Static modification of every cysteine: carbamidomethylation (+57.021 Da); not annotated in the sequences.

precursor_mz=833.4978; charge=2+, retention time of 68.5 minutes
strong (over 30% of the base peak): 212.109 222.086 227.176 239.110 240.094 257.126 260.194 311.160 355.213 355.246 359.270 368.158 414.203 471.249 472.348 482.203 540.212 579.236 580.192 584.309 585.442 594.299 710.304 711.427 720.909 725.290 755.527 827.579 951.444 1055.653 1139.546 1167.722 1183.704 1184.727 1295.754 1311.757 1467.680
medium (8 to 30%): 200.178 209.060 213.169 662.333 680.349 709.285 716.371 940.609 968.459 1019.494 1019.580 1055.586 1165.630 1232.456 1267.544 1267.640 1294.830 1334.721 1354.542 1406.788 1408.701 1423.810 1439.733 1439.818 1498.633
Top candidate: LLQQQDNAGLLIVIK (0.99)
Share of listed intensity explained: 31%
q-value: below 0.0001
Fragment annotation:
227.176,b2
260.194,y2
359.270,y3
472.348,y4
585.442,y5
755.527,y7
940.609,y9
951.444,b9-NH3
1055.653,y10
1183.704,y11
1311.757,y12
1406.788,b13
1439.818,y13

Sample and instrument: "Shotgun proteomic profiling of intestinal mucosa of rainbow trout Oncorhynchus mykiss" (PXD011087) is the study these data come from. Sample from Oncorhynchus mykiss. Sample conditions: material: posterior intestinal mucosa; treatment: mock exposure (sterile tryptic soya broth); time: 3 days post exposure; extract: FASP tryptic digest. Digestion of the proteins employed trypsin. Acquisition instrument: TripleTOF 5600.